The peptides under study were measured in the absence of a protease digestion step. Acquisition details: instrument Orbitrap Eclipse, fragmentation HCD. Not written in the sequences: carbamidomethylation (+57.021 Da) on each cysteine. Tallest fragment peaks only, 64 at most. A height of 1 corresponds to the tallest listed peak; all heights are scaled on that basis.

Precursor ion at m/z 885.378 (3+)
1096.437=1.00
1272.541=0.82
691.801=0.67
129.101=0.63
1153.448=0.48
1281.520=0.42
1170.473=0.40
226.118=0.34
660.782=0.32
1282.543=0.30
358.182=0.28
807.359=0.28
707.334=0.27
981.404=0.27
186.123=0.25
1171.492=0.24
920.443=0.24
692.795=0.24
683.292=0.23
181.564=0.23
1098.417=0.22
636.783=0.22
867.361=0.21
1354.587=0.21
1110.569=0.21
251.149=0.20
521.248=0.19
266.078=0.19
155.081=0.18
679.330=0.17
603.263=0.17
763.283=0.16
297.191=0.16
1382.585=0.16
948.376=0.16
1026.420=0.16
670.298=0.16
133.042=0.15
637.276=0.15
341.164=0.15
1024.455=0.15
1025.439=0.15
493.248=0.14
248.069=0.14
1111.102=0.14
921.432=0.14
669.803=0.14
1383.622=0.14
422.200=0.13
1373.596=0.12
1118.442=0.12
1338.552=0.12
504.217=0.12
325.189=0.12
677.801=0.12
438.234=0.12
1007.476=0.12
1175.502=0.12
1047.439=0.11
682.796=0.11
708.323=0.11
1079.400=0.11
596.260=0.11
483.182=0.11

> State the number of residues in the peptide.
It has 23 residues.

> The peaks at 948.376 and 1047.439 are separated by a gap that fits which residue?
A gap of 99.063 fits valine (V), residue mass 99.068.

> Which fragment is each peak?
y2+ = 266.078, y5+ = 603.263, y6+ = 763.283, y8+ = 948.376, y9+ = 1047.439, y11+ = 1175.502, y12+ = 1272.541, y12++ = 636.783, y13+ = 1373.596, b3+ = 358.182, b4+ = 521.248, b5+ = 707.334, b6+ = 867.361, b7+ = 981.404, b8+ = 1096.437, b9+ = 1153.448, b10+ = 1281.520, b11+ = 1382.585, b11++ = 691.801, y2-H2O+ = 248.069, b4-NH3+ = 504.217, b8-NH3+ = 1079.400, b11-H2O++ = 682.796, b11-NH3++ = 683.292, a5+ = 679.330, PG internal = 155.081, GK internal = 186.123, PGA internal = 226.118, HL internal = 251.149, PGAV internal = 325.189, NACH internal = 483.182, immonium C(cam) = 133.042

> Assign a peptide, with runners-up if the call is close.
  NSRYWCNDGKTPGAVNACHLSCS (very strong, 99%)

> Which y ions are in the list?
y2, y5, y6, y8, y9, y11, y12 and y13.

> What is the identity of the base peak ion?
The peak at m/z 1096.437 is the ion b8+, which here means the first 8 residues (NSRYWCND), charge 1+.

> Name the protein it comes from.
Lysozyme C (LYZ, P61626), residues 78 to 100.